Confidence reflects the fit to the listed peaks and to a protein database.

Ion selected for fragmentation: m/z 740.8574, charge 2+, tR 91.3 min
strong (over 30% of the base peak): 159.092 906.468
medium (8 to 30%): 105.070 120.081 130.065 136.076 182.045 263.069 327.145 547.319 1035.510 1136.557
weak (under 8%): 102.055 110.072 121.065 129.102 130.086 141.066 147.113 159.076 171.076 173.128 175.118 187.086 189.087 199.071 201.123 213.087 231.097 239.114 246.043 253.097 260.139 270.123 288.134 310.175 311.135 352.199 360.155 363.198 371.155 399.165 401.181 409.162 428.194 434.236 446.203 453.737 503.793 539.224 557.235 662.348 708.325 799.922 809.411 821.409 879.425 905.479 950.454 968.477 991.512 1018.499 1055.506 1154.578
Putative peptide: GTWTQ[+0.9840]PFDLASTR
P(correct): 99%
Mods: deamidation on Q5
Mass error: +0.6 ppm
Backbone bonds with an ion: 10 of 12
Taxon: Homo sapiens
Observed mass: 1479.700 Da
Residues the ladder does not order: G1-T2, S11-T12
Peak annotations: 120.081 = Imm-F; 141.066 = b2-H2O; 159.076 = b2; 159.092 = Imm-W; 171.076 = ST-H2O internal; 175.118 = y1; 189.087 = ST internal; 213.087 = TQ[+0.9840]-H2O internal; 231.097 = TQ[+0.9840] internal; 260.139 = TW-CO internal; 270.123 = TW-H2O internal; 288.134 = TW internal; 327.145 = b3-H2O; 360.155 = PFD internal; 363.198 = y3; 428.194 = b4-H2O; 434.236 = y4; 446.203 = b4; 453.737 = y8++; 547.319 = y5; 557.235 = b5-H2O; 662.348 = y6; 809.411 = y7; 906.468 = y8; 1035.510 = y9; 1136.557 = y10

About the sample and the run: Organism(s): Homo sapiens. Digest: trypsin. The method of fragmentation was HCD.